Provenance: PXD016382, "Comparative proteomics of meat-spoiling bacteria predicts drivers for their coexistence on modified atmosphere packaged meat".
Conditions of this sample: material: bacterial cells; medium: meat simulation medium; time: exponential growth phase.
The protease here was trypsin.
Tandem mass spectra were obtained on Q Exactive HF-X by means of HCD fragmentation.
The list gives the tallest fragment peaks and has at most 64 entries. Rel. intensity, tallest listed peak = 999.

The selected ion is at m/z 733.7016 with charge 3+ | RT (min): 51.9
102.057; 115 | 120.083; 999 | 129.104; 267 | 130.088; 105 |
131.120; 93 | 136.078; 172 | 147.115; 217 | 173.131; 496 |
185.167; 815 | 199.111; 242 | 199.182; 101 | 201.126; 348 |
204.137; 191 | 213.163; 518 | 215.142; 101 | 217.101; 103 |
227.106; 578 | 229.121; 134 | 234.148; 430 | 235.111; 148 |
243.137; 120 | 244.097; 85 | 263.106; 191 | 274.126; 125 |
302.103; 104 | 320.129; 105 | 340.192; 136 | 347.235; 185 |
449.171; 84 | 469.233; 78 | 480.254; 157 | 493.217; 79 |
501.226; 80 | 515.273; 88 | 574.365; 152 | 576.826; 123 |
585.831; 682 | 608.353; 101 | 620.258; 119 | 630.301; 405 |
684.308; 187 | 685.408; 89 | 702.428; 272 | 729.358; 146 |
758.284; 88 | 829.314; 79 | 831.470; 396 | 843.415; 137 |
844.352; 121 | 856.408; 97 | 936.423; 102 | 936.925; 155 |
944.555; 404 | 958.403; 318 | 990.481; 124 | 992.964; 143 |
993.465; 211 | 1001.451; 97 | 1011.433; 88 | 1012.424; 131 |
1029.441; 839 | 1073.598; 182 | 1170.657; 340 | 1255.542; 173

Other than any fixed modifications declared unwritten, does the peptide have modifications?
No, nothing to report.

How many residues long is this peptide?
Peptide length = 19 residues.

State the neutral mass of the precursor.
2198.083 Da, where the mass equals 3 times (m/z − 1.00728).

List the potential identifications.
- SIEDHFDNAPELEQNLLSK, probability 99%

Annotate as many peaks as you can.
{"imm(E)": 102.057, "imm(F)": 120.083, "y1-H2O": 129.104, "y1-NH3": 130.088, "y1": 147.115, "a2": 173.131, "int(PE-CO)": 199.111, "b2": 201.126, "int(IE-CO)": 215.142, "int(PE)": 227.106, "y2": 234.148, "int(FD-CO)": 235.111, "int(IE)": 243.137, "int(FD)": 263.106, "int(PEL)": 340.192, "y3": 347.235, "int(PELE)": 469.233, "y5": 574.365, "y10-H2O^2": 576.826, "y10^2": 585.831, "y6": 702.428, "y7": 831.470, "b7": 844.352, "y8": 944.555, "b8": 958.403, "a9": 1001.451, "b9-H2O": 1011.433, "b9-NH3": 1012.424, "b9": 1029.441, "y9": 1073.598, "y10": 1170.657, "b11": 1255.542}

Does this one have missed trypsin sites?
None were missed.

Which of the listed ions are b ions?
b2, b7, b8, b9 and b11.

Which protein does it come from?
UTP--glucose-1-phosphate uridylyltransferase (galU, A0A1D2LPG8, Brochothrix thermosphacta), residues 62 to 80.

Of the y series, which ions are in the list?
y1, y2, y3, y5, y6, y7, y8, y9 and y10.